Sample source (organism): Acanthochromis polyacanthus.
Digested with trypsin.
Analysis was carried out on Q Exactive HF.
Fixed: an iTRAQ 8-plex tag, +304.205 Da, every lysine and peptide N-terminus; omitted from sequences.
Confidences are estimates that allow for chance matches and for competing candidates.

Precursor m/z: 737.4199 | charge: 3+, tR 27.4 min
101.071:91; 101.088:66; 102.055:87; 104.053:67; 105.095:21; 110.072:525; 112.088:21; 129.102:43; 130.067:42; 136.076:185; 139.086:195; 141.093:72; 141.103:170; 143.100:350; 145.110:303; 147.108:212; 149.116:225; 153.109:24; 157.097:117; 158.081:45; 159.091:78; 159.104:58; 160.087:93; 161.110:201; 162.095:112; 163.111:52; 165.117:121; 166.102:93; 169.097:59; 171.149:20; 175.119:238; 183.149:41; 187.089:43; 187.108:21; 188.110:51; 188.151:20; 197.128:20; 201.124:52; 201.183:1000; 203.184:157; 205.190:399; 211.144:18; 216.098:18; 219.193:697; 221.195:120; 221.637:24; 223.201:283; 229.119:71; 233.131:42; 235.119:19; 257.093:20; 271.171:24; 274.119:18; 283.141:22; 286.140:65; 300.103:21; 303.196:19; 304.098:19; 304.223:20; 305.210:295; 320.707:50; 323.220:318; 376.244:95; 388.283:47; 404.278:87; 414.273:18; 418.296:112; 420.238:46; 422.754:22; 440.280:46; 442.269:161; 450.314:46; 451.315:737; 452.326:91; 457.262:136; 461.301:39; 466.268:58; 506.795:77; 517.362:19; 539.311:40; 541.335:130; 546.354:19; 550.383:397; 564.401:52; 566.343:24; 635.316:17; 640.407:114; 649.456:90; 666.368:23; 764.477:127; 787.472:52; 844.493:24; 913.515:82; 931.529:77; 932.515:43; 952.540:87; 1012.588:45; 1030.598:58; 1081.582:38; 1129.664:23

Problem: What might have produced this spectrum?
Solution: {"HVVFGSVVEGMDVVK": "very strong, 99%"}

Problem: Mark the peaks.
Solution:
* 102.055 = imm(E)
* 104.053 = imm(M)
* 110.072 = imm(H)
* 221.637 = b1^2
* 271.171 = b2^2
* 286.140 = int. VEG
* 305.210 = whole tag
* 320.707 = b3^2
* 414.273 = a1
* 422.754 = b5^2
* 442.269 = b1
* 451.315 = y1
* 457.262 = b6-H2O^2
* 466.268 = b6^2
* 506.795 = b7-H2O^2
* 541.335 = b2
* 550.383 = y2
* 640.407 = b3
* 649.456 = y3
* 764.477 = y4
* 787.472 = b4
* 844.493 = b5
* 913.515 = b6-H2O
* 931.529 = b6
* 952.540 = y6
* 1012.588 = b7-H2O
* 1030.598 = b7
* 1081.582 = y7
* 1129.664 = b8